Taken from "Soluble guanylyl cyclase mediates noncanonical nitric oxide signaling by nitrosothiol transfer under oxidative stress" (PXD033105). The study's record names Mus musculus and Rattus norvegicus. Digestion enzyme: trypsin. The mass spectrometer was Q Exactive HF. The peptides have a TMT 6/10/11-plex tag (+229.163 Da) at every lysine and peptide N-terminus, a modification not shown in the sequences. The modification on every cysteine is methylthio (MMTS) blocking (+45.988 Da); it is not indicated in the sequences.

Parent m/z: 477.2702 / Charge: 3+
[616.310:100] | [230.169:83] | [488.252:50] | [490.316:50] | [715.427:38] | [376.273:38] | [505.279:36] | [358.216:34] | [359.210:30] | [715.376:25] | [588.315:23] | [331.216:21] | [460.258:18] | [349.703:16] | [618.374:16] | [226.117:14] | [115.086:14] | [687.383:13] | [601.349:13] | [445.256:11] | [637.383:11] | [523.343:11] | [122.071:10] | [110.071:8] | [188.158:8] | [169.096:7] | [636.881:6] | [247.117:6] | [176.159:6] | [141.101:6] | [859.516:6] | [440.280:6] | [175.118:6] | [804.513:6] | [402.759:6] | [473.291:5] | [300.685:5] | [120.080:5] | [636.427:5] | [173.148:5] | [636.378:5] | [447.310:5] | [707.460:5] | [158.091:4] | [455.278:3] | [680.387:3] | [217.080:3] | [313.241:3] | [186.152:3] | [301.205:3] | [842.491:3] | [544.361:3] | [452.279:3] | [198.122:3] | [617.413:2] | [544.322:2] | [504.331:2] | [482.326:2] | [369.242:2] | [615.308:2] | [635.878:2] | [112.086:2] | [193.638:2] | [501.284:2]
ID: EEQVPQNK (confidence 99%)
Formula: C56[13C]8H106N14[15N]2O20 | Mass error: -6.3 ppm | Bonds covered: 7 of 7 | Order taken from the database: none
Explained peaks:
[616.310:100] <b3> | [230.169:83] <intact tag> | [488.252:50] <b2> | [490.316:50] <y2> | [715.427:38] <y4> | [376.273:38] <y1> | [505.279:36] <?> | [358.216:34] <y4++> | [359.210:30] <b1> | [715.376:25] <b4> | [588.315:23] <a3> | [331.216:21] <a1> | [460.258:18] <a2> | [349.703:16] <y4-NH3++> | [618.374:16] <y3> | [226.117:14] <internal PQ> | [115.086:14] <?> | [687.383:13] <a4> | [601.349:13] <y3-NH3> | [445.256:11] <?> | [637.383:11] <?> | [523.343:11] <?> | [122.071:10] <?> | [110.071:8] <?> | [188.158:8] <?> | [169.096:7] <?> | [636.881:6] <?> | [247.117:6] <?> | [176.159:6] <?> | [141.101:6] <?> | [859.516:6] <?> | [440.280:6] <?> | [175.118:6] <?> | [804.513:6] <?> | [402.759:6] <?> | [473.291:5] <y2-NH3> | [300.685:5] <?> | [120.080:5] <?> | [636.427:5] <?> | [173.148:5] <?> | [636.378:5] <?> | [447.310:5] <?> | [707.460:5] <?> | [158.091:4] <?> | [455.278:3] <?> | [680.387:3] <?> | [217.080:3] <?> | [313.241:3] <?> | [186.152:3] <?> | [301.205:3] <?> | [842.491:3] <?> | [544.361:3] <?> | [452.279:3] <?> | [198.122:3] <internal PQ-CO> | [617.413:2] <?> | [544.322:2] <?> | [504.331:2] <?> | [482.326:2] <?> | [369.242:2] <?> | [615.308:2] <?> | [635.878:2] <?> | [112.086:2] <?> | [193.638:2] <?> | [501.284:2] <?>